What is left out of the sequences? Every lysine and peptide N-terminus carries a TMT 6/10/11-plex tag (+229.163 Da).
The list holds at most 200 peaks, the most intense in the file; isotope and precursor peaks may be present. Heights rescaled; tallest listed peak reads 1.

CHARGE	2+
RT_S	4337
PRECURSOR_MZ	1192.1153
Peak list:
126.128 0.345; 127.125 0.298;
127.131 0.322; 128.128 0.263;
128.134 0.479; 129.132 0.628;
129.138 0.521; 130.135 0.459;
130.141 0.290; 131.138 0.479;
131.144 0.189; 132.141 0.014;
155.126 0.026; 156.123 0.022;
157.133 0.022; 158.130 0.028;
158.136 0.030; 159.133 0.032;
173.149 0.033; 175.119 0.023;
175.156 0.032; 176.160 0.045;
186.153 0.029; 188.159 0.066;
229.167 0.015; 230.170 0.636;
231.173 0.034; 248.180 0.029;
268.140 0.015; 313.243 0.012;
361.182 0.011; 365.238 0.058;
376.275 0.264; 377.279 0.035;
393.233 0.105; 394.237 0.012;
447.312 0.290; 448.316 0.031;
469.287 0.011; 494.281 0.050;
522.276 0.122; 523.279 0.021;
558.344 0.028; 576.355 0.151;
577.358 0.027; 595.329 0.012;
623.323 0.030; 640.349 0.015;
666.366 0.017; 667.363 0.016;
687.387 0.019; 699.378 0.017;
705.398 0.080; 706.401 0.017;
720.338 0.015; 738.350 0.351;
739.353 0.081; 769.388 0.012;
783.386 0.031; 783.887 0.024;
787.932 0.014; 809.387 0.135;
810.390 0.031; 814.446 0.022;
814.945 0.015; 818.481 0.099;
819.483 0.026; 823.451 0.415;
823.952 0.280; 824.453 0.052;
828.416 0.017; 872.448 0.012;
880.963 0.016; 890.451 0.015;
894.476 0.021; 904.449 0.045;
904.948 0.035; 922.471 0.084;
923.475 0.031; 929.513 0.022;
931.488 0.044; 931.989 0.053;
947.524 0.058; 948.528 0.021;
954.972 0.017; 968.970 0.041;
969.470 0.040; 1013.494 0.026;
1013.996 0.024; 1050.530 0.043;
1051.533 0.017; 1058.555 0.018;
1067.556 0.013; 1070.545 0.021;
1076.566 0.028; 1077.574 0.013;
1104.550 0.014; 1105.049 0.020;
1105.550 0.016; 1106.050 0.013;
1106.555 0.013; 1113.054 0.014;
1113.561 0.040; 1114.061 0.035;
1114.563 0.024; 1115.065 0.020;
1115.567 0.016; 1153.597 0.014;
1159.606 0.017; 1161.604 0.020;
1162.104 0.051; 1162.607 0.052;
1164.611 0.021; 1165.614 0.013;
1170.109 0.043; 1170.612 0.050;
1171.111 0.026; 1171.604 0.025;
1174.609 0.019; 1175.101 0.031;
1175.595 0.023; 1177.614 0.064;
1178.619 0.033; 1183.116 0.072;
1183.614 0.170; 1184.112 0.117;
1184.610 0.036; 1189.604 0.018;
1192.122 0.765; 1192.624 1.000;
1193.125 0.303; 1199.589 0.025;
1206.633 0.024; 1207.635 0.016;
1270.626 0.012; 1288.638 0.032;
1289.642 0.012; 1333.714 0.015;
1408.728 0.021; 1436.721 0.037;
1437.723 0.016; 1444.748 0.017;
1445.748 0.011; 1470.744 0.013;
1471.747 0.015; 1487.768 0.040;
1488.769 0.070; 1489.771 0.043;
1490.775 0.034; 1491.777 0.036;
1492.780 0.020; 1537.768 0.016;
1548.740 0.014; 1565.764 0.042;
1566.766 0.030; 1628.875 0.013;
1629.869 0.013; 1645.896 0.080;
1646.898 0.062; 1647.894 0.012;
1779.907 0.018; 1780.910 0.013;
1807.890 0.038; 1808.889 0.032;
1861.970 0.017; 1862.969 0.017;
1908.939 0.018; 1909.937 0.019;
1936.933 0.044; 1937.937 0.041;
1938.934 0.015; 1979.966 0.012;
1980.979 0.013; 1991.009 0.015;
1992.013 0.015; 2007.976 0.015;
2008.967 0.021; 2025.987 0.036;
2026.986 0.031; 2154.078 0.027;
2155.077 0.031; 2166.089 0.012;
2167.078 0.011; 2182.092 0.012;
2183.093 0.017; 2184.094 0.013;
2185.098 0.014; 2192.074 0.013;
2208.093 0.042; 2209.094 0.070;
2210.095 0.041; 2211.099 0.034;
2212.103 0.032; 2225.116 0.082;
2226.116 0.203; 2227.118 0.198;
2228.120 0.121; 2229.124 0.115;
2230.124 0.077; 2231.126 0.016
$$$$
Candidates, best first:
#1 YETDAIQRTEELEEAK [99%]
Modified residues: only the fixed ones
Error: -6.7 ppm
Intensity explained: 80%
Bonds covered: 15 of 15
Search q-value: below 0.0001
Measured neutral mass: 2382.216 Da
Order not shown by the fragments: none
Interpreted peaks: 126.13 is tag reporter, 127.13 is tag reporter, 127.13 is tag reporter, 128.13 is tag reporter, 128.13 is tag reporter, 129.13 is tag reporter, 129.14 is tag reporter, 130.14 is tag reporter, 130.14 is tag reporter, 131.14 is tag reporter, 131.14 is tag reporter, 132.14 is tag reporter isotope, 230.17 is whole tag, 231.17 is whole tag isotope, 365.24 is a1, 376.28 is y1, 377.28 is y1 isotope, 393.23 is b1, 394.24 is b1 isotope, 447.31 is y2, 448.32 is y2 isotope, 469.29 is internal-AIQR, 494.28 is a2, 522.28 is b2, 523.28 is b2 isotope, 558.34 is y3-H2O, 576.36 is y3, 577.36 is y3 isotope, 595.33 is a3, 623.32 is b3, 687.39 is y4-H2O, 705.40 is y4, 706.40 is y4 isotope, 720.34 is b4-H2O, 738.35 is b4, 739.35 is b4 isotope, 783.39 is b11^2+, 783.89 is b11^2+ isotope, 787.93 is y11^2+, 809.39 is b5, 810.39 is b5 isotope, 814.45 is y12-H2O^2+, 814.95 is y12-H2O^2+ isotope, 818.48 is y5, 819.48 is y5 isotope, 823.45 is y12^2+, 823.95 is y12^2+ isotope, 824.45 is y12^2+ 2nd isotope, 872.45 is y13-NH3^2+, 880.96 is y13^2+, 894.48 is a6, 904.45 is b13^2+, 904.95 is b13^2+ isotope, 922.47 is b6, 923.48 is b6 isotope, 929.51 is y6-H2O, 931.49 is y14^2+, 931.99 is y14^2+ isotope, 947.52 is y6, 948.53 is y6 isotope, 968.97 is b14^2+, 969.47 is b14^2+ isotope, 1050.53 is b7, 1051.53 is b7 isotope, 1058.56 is y7-H2O, 1076.57 is y7, 1077.57 is y7 isotope, 1159.61 is y8-H2O, 1177.61 is y8, 1178.62 is y8 isotope, 1183.12 is precursor-H2O^2+, 1183.61 is precursor-NH3^2+, 1184.11 is precursor-NH3^2+ isotope, 1184.61 is precursor-NH3^2+ 2nd isotope, 1189.60 is b8-NH3, 1192.12 is precursor^2+, 1192.62 is precursor^2+ isotope, 1193.13 is precursor^2+ 2nd isotope, 1206.63 is b8, 1207.64 is b8 isotope, 1333.71 is y9, 1408.73 is a10, 1436.72 is b10, 1437.72 is b10 isotope, 1444.75 is y10-NH3, 1445.75 is y10-NH3 isotope, 1537.77 is a11, 1548.74 is b11-NH3, 1565.76 is b11, 1566.77 is b11 isotope, 1628.88 is y12-NH3, 1629.87 is y12-NH3 isotope, 1645.90 is y12, 1646.90 is y12 isotope, 1647.89 is y12 2nd isotope, 1807.89 is b13, 1808.89 is b13 isotope, 1861.97 is y14, 1862.97 is y14 isotope, 1908.94 is a14, 1909.94 is a14 isotope, 1936.93 is b14, 1937.94 is b14 isotope, 1938.93 is b14 2nd isotope, 1979.97 is a15, 1980.98 is a15 isotope, 1991.01 is y15, 1992.01 is y15 isotope, 2007.98 is b15, 2008.97 is b15 isotope

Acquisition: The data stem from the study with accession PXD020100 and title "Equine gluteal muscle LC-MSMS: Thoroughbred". Origin (species): Equus caballus. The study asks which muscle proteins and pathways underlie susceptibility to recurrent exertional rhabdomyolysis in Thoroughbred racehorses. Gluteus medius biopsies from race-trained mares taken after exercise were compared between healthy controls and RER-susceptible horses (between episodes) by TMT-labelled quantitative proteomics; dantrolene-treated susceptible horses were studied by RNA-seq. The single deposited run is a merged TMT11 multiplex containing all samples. Experimental condition: strain: Thoroughbred; material: gluteus medius muscle; mixed groups: 5 RER-susceptible and 5 control horses in one TMT11 multiplex. The proteins had been digested by trypsin. Instrument used: Q Exactive HF.